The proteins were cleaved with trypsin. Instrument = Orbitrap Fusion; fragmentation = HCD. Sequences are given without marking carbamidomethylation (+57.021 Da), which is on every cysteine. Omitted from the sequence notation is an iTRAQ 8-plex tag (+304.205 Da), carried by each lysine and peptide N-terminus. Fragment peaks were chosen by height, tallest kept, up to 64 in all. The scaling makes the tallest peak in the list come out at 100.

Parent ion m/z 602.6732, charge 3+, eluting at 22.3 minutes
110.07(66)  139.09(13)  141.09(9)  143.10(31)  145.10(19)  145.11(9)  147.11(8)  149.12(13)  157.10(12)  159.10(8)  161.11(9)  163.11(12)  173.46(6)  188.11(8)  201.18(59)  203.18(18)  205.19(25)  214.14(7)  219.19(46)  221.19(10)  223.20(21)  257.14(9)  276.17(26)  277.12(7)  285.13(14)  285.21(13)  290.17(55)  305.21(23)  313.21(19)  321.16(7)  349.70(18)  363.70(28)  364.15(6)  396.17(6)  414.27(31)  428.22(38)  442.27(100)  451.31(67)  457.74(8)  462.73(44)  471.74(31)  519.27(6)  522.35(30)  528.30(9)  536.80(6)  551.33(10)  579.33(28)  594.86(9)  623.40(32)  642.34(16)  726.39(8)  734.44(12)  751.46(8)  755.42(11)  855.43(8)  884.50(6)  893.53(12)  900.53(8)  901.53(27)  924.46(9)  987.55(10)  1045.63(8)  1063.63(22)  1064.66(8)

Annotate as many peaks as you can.
110.07  imm(H)
257.14  internal-HF-CO
277.12  internal-FE
285.13  internal-HF
290.17  b2++
363.70  b3++
364.15  internal-FES
414.27  a1
428.22  b4++
442.27  b1
451.31  y1
462.73  b5-H2O++
471.74  b5++
519.27  b6-H2O++
522.35  y2
551.33  a2
579.33  b2
623.40  y3
726.39  b3
734.44  y4-NH3
751.46  y4
855.43  b4
924.46  b5-H2O

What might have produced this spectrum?
#1 HHFESLQTAK	99%

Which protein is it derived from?
Myc box-dependent-interacting protein 1 isoform 6 (A0A480UE90), residues 155 to 164; the same sequence is also encoded elsewhere (other genes: 3).

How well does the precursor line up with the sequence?
Using the theoretical m/z of 602.6755, one obtains an error of -3.7 ppm.

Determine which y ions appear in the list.
y1, y2, y3 and y4.

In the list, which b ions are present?
b1, b2, b3, b4 and b5.